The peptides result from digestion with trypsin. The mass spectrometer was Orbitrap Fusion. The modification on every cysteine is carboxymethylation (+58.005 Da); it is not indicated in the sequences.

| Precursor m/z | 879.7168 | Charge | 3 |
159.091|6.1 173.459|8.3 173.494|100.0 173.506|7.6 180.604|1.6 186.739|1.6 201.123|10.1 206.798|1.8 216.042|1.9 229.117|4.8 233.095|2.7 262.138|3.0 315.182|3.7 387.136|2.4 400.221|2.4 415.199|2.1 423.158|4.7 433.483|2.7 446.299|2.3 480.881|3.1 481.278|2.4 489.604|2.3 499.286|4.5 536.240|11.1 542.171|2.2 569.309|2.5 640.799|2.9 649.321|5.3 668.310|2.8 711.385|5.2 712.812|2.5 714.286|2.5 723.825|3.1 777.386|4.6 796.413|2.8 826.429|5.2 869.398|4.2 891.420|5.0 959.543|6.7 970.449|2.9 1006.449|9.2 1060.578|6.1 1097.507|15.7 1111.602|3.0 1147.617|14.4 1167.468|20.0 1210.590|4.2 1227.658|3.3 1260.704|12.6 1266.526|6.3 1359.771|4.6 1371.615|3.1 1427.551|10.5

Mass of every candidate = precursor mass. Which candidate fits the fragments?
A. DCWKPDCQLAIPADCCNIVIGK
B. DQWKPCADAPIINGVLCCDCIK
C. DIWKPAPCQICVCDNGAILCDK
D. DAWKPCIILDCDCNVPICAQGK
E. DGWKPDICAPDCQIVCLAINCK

Answer: C
Matched b and y ions by option: 0 for A, 1 for B, 17 for C, 0 for D and 0 for E.

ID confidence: 99%
Ion assignments:
- imm. W, 159.091
- a2, 201.123
- b2, 229.117
- y2, 262.138
- internal PCQ, 387.136
- b3, 415.199
- y3, 423.158
- y4, 536.240
- y5, 649.321
- internal PAPCQI, 668.310
- b6, 711.385
- y12^2+, 714.286
- y7, 777.386
- y8, 891.420
- y9, 1006.449
- b9, 1097.507
- y10, 1167.468
- b10, 1210.590
- y11, 1266.526
- b11, 1371.615
- y12, 1427.551